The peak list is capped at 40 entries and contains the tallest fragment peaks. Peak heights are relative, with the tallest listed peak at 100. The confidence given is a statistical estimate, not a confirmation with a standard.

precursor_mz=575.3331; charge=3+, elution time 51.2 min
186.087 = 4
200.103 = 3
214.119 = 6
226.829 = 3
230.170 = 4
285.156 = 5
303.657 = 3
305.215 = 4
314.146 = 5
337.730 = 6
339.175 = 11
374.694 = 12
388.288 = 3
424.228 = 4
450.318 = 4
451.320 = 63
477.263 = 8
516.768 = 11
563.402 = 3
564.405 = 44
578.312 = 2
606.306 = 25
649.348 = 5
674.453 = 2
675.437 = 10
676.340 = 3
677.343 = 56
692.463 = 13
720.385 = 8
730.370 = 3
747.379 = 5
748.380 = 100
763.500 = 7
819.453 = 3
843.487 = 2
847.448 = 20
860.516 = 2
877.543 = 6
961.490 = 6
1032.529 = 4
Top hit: (tmtpro)-GDEAAVNAQLK(tmtpro) (prob. 99%)
Formula: C62[13C]14H128N16[15N]4O24; Bond coverage: 9 of 10; Taxon: Bdellovibrio bacteriovorus; Neutral mass: 1722.977 Da; Stretches of unproven order: G1-D2
Fragment ions: 748.380 is b5 | 451.320 is y1 | 677.343 is b4 | 564.405 is y2 | 606.306 is b3 | 847.448 is b6 | 692.463 is y3 | 675.437 is y3-NH3 | 477.263 is b2 | 720.385 is a5 | 763.500 is y4 | 961.490 is b7 | 877.543 is y5 | 214.119 is internal VN | 285.156 is internal AVN | 649.348 is a4 | 314.146 is internal NAQ | 186.087 is internal NA | 305.215 is cleaved tag | 1032.529 is b8 | 819.453 is a6 | 200.103 is internal AQ | 730.370 is b5-H2O | 860.516 is y5-NH3 | 674.453 is y3-H2O | 578.312 is a3

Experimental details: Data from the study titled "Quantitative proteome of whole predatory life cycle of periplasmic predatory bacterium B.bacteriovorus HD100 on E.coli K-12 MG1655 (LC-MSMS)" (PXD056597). Biological source: Bdellovibrio bacteriovorus HD100. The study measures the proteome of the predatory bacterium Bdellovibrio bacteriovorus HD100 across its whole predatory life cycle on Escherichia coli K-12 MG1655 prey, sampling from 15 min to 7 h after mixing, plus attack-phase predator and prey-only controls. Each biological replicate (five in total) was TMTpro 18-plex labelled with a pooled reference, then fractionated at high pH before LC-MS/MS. Experimental condition: strain: HD100 and K-12 MG1655; material: cell pellet; genotype: wild type; medium: Ca/HEPES buffer. Proteins were proteolysed with trypsin. The experiment used Orbitrap Fusion Lumos as its mass spectrometer.